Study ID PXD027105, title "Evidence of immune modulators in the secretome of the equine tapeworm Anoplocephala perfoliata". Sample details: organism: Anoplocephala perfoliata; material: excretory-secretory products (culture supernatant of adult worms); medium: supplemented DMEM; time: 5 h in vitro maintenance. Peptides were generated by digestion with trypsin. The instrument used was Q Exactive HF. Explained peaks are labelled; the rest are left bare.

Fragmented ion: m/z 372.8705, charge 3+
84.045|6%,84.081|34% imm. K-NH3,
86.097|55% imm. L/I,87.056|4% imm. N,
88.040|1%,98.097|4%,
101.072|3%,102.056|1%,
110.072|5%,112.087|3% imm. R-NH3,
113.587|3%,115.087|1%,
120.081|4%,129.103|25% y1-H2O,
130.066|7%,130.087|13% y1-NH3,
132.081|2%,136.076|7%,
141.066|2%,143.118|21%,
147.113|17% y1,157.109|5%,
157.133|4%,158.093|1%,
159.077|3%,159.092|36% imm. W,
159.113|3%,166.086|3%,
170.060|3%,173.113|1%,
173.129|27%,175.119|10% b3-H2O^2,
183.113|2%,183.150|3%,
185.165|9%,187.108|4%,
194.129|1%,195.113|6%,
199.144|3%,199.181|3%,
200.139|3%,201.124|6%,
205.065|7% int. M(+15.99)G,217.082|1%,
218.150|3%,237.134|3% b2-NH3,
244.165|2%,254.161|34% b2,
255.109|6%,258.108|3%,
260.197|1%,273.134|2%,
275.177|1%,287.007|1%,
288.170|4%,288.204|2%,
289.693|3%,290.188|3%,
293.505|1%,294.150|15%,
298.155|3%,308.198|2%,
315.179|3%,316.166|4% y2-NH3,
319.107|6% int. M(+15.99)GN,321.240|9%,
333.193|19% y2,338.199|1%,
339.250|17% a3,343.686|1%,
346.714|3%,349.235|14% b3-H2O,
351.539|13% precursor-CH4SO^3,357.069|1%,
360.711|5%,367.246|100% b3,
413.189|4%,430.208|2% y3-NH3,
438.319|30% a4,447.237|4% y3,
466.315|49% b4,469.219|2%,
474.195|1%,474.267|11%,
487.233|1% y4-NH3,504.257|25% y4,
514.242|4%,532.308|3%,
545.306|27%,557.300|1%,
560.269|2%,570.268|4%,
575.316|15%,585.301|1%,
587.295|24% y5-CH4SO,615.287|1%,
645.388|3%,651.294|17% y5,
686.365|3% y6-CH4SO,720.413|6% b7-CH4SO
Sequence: RPLVM(+15.99)GNWK, near certain, 99%
Mods: oxidation on M5
Chemical formula: C50H81N15O12S
Theoretical neutral mass: 1115.5910 Da
Explained intensity: 64%
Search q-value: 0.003
Precursor neutral mass: 1115.590 Da
Residues the ladder does not order: R1-P2